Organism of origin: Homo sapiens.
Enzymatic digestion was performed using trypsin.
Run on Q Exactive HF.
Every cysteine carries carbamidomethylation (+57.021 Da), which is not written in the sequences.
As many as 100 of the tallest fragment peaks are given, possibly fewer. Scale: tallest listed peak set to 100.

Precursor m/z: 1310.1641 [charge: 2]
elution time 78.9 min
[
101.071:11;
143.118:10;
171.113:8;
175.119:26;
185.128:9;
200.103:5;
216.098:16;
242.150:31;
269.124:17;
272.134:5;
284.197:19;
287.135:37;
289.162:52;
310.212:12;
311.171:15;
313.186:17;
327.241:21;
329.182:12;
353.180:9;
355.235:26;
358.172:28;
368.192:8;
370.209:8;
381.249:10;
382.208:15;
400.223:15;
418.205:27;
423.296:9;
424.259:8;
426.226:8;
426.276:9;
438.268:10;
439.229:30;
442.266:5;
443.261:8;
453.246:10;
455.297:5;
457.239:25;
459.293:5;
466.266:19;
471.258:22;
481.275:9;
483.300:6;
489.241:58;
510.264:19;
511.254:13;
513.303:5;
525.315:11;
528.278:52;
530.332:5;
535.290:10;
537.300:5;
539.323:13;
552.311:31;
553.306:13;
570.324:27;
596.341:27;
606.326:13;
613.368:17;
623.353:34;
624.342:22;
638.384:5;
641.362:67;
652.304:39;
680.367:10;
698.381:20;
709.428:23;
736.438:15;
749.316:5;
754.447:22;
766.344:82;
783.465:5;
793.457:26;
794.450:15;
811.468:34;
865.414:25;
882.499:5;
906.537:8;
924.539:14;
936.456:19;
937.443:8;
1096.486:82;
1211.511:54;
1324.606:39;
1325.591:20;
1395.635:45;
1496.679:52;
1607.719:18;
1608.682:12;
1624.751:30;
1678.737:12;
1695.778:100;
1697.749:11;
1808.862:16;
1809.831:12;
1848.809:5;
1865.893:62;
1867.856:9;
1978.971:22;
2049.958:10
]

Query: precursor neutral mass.
The value is 2618.314 Da, the product of (m/z − 1.00728) and 2.

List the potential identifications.
IGIASQALGIAQTALDCAVNYAENR - 99%

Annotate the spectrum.
175.119 → y1
289.162 → y2
418.205 → y3
489.241 → y4
652.304 → y5
766.344 → y6
865.414 → y7
936.456 → y8
1096.486 → y9
1211.511 → y10
1324.606 → y11
1395.635 → y12
1496.679 → y13
1624.751 → y14
1695.778 → y15
1808.862 → y16
1865.893 → y17
1978.971 → y18
171.113 → b2
284.197 → b3
355.235 → b4
442.266 → b5
570.324 → b6
641.362 → b7
754.447 → b8
811.468 → b9
272.134 → y2-NH3
749.316 → y6-NH3
1607.719 → y14-NH3
1678.737 → y15-NH3
424.259 → b5-H2O
552.311 → b6-H2O
623.353 → b7-H2O
624.342 → b7-NH3
736.438 → b8-H2O
793.457 → b9-H2O
794.450 → b9-NH3
906.537 → b10-H2O
143.118 → a2
327.241 → a4
613.368 → a7
185.128 → int IA
200.103 → int QA
216.098 → int SQ
242.150 → int GIA
269.124 → int ASQ-H2O
287.135 → int ASQ
313.186 → int QAL
329.182 → int GIAS
358.172 → int ASQA
370.209 → int QALG
101.071 → Q immonium

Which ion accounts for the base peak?
The annotation at m/z 1695.778 is y15, which stands for the last 15 residues (AQTALDCAVNYAENR), charge 1+.

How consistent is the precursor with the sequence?
The calculated value is m/z 1310.1634, and the resulting error is +0.5 ppm.